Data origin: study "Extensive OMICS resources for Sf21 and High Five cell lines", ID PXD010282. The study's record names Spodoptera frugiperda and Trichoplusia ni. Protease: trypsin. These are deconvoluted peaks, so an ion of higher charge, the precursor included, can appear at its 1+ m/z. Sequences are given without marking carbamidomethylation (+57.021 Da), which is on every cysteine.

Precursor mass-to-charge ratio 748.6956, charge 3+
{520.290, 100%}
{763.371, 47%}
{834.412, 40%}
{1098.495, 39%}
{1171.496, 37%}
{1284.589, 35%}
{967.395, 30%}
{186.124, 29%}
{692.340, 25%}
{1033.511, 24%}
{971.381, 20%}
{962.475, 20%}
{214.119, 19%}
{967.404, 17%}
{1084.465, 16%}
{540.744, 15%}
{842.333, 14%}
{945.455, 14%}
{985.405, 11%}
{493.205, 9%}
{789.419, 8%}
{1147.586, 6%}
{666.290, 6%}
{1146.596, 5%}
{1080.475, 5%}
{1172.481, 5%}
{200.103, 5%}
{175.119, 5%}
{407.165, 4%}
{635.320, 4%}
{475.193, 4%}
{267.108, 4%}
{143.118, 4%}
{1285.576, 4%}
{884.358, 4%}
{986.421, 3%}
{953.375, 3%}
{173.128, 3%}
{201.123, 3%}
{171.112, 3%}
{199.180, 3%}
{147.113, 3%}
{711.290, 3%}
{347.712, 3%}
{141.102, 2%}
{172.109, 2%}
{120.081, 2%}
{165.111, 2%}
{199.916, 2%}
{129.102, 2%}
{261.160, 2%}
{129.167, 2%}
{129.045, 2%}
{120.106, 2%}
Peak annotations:
520.290,y4
763.371,y7
834.412,y8
1098.495,b10
967.395,b9-H2O
692.340,y6
1033.511,y10
962.475,y9
540.744,b10-H2O^2
945.455,y9-NH3
985.405,b9
493.205,b9^2
1147.586,b11-CH4SO
666.290,b6
1146.596,y11
1080.475,b10-H2O
200.103,int(AQ)
175.119,y1
407.165,b7^2
635.320,y5
267.108,b2
884.358,b8
172.109,int(AQ-CO)
120.081,immonium F
Candidate: EHGDLNM[+15.9949]ATLIAQAAGDPTFR (near certain)
Modified residues: oxidation on M7 | Formula: C95H150N28O33S | Calculated mass: 2243.0641 Da | Precursor mass error: +0.4 ppm | Explained intensity: 63% | Bond coverage: 14 of 20